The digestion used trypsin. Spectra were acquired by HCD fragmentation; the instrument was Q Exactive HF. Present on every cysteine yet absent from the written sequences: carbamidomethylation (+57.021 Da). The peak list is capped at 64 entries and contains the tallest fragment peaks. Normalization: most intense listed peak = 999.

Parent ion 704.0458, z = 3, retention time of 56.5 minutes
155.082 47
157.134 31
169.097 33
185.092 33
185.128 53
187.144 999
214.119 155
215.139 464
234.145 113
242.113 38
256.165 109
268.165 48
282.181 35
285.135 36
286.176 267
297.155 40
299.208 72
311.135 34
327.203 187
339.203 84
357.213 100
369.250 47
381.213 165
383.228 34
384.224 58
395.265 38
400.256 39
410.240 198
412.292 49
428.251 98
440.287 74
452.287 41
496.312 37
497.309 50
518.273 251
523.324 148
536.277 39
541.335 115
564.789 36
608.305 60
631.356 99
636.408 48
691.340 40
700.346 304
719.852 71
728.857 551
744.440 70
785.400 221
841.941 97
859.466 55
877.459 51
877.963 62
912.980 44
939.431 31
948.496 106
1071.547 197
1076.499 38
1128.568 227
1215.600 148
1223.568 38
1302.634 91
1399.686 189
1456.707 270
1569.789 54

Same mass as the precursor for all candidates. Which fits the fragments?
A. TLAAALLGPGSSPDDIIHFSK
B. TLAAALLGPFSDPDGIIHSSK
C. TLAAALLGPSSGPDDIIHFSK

The answer is C, TLAAALLGPSSGPDDIIHFSK.

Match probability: 0.99
Matched peaks: 234.145 is y2 +SK; 381.213 is y3 +F; 518.273 is y4 +H; 631.356 is y5 +I; 744.440 is y6 +I; 859.466 is y7 +D; 1071.547 is y9 +PD; 536.277 is y9^2+; 1128.568 is y10 +G; 564.789 is y10^2+; 1215.600 is y11 +S; 608.305 is y11^2+; 1302.634 is y12 +S; 1399.686 is y13 +P; 700.346 is y13^2+; 1456.707 is y14 +G; 728.857 is y14^2+; 1569.789 is y15 +L; 785.400 is y15^2+; 841.941 is y16^2+ +L; 877.459 is y17^2+ +A; 912.980 is y18^2+ +A; 948.496 is y19^2+ +A; 215.139 is b2 +TL; 286.176 is b3 +A; 357.213 is b4 +A; 428.251 is b5 +A; 541.335 is b6 +L; 691.340 is y13-H2O^2+; 719.852 is y14-H2O^2+; 268.165 is b3-H2O; 339.203 is b4-H2O; 410.240 is b5-H2O; 523.324 is b6-H2O; 636.408 is b7-H2O; 187.144 is a2; 400.256 is a5; 155.082 is int(GP); 157.134 is int(LA-CO); 185.092 is int(PS); 185.128 is int(LA); 214.119 is int(AAA); 242.113 is int(GPS); 256.165 is int(LAA); 285.135 is int(HF); 327.203 is int(LAAA); 369.250 is int(AALL); 877.963 is y17^2+ isotope